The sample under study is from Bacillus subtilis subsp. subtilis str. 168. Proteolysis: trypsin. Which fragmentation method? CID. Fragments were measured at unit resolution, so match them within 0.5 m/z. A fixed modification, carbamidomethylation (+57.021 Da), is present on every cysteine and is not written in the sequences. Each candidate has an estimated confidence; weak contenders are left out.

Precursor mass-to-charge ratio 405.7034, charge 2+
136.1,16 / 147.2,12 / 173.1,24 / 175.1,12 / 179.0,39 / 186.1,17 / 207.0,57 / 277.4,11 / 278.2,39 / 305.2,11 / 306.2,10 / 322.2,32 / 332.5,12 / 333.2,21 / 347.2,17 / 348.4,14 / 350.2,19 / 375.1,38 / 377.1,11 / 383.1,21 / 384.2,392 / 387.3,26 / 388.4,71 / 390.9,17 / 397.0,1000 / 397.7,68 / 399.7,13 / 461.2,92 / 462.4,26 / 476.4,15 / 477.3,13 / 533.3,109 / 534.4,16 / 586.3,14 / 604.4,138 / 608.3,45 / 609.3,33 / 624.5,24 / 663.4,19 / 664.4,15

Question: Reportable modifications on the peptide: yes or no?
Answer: Yes. Reportable: carbamylation on the N-terminus.

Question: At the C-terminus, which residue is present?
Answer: Lysine, i.e. K.

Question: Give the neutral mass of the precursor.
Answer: Computed: 809.392 Da. Method: (m/z − 1.00728) × 2.

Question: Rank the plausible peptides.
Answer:
1. [Carbamyl]-YAGTEVK (confidence 90%)

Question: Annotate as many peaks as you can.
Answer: 397.0 = precursor-18^2, 604.4 = y6, 533.3 = y5, 207.0 = b1, 278.2 = b2, 179.0 = a1, 375.1 = y3, 534.4 = y5+i